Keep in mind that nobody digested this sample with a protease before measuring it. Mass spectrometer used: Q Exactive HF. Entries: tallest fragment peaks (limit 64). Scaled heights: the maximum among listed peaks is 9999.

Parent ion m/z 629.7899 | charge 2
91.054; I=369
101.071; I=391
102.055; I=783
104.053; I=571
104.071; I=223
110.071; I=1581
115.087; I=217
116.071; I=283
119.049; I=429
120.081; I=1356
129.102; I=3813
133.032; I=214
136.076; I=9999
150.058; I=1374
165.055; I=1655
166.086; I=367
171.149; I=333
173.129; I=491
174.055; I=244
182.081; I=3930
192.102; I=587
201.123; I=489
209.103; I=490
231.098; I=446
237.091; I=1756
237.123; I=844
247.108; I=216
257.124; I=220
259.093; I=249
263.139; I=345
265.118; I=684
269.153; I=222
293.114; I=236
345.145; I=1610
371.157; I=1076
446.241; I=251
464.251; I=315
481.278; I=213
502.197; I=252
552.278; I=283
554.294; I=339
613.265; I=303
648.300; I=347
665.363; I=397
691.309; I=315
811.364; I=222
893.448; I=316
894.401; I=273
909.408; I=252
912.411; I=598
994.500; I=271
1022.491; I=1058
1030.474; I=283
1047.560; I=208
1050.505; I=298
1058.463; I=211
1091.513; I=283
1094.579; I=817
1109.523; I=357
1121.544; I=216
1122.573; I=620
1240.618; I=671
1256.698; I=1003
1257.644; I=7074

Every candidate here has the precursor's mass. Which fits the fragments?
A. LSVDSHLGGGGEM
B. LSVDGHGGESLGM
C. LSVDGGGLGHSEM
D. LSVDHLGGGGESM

Pick D, LSVDHLGGGGESM. Count the b and y ions that match: 4 for A, 4 for B, 5 for C and 9 for D.

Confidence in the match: 99%
Fragment annotation:
y2: 237.091
H immonium: 110.071
y1: 150.058
b11: 1022.491
E immonium: 102.055
M immonium: 104.053
a2: 173.129
b2: 201.123
b6: 665.363
b12: 1109.523
b10: 893.448
b5: 552.278
b12-H2O: 1091.513
a11: 994.500
y11: 1058.463